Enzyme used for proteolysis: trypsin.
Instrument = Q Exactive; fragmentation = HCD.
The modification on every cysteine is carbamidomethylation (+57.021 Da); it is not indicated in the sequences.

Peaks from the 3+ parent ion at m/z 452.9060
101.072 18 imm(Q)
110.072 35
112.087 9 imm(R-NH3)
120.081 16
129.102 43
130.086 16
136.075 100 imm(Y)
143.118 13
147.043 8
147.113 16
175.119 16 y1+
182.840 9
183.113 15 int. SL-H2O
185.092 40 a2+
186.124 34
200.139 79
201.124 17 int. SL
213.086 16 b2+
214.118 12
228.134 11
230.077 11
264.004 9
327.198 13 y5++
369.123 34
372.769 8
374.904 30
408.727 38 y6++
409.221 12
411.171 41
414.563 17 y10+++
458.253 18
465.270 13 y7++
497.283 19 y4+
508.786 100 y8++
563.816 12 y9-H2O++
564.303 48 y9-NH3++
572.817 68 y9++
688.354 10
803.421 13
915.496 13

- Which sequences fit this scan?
  DPQSLYRPQPR (99%)